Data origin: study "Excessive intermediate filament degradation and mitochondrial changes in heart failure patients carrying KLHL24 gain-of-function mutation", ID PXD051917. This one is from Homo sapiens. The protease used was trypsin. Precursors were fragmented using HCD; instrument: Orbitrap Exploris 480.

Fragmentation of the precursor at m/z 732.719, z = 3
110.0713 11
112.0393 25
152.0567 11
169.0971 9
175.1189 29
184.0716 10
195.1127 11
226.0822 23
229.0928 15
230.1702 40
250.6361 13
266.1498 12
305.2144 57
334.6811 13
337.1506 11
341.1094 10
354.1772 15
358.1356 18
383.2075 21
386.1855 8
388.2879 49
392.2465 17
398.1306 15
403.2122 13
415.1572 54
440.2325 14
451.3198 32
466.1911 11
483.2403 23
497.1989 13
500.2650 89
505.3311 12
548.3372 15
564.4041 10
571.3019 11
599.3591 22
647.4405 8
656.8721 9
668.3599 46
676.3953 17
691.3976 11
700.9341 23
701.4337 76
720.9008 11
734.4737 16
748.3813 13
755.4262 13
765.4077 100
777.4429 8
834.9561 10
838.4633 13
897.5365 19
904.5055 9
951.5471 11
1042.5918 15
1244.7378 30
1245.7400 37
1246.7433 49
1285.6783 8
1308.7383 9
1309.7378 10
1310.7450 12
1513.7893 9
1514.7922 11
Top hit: (ac)-SNNGLDIQDK(tmtpro)PPAPPMR 0.99
Modifications: acetylation on the N-terminus and a TMTpro tag on K10
Chemical formula: C88[13C]7H155N25[15N]2O30S
Monoisotopic mass: 2195.1329 Da
Share of listed intensity explained: 51%
Cleavages seen: 13 of 16
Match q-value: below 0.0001
From protein: Serine/threonine-protein kinase PAK 1 (PAK1, Q13153)
Location: 2-18
Protein's organism: Homo sapiens
Order taken from the database: S1-N3, P15-M16
Labelled peaks:
* 765.4077 = y7
* 500.2650 = y4
* 305.2144 = tag ion
* 415.1572 = b4
* 668.3599 = y6
* 175.1189 = y1
* 483.2403 = y4-NH3
* 226.0822 = b2-H2O
* 599.3591 = y8++
* 383.2075 = y7++
* 358.1356 = b3
* 676.3953 = int. QDK(tmtpro)
* 548.3372 = int. DK(tmtpro)
* 398.1306 = b4-NH3
* 229.0928 = int. NN
* 748.3813 = y7-NH3
* 250.6361 = y4++
* 334.6811 = y6++
* 403.2122 = y3
* 266.1498 = int. PPA
* 571.3019 = y5
* 720.9008 = y10++
* 195.1127 = int. PP
* 834.9561 = y12++
* 341.1094 = b3-NH3
* 169.0971 = int. PA
* 656.8721 = y9++
* 386.1855 = y3-NH3
* 777.4429 = y11++